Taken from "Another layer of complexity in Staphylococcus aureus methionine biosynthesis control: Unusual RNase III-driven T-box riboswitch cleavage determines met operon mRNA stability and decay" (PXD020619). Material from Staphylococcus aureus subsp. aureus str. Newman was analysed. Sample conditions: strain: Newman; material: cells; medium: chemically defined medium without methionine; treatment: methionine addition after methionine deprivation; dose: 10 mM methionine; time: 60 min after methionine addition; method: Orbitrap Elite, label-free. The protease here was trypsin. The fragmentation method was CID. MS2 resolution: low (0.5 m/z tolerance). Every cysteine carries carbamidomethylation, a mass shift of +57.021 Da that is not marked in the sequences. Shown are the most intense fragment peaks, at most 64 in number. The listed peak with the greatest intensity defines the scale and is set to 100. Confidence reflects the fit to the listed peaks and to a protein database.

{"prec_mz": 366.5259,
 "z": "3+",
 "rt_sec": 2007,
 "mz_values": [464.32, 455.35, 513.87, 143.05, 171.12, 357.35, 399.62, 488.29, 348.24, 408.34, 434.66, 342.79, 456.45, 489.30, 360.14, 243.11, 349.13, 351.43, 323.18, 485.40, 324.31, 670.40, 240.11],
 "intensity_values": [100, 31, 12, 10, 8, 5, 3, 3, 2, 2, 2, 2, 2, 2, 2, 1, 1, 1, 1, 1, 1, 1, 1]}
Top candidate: AVEKFDFNK, firm
Chemical formula: C51H76N12O15
Monoisotopic mass: 1096.5553 Da
Precursor mass error: +0.5 ppm
Share of listed intensity explained: 86%
Bond coverage: 5 of 8
Protein match: RNA polymerase sigma factor SigA (sigA, P0A0I8)
Residues the ladder does not order: F5-D6, F7-K9
Annotated peaks:
y3 408.34
y5 670.40
y6++ 399.62
y7++ 464.32
y8++ 513.87
b2 171.12
y7-H2O++ 455.35
a2 143.05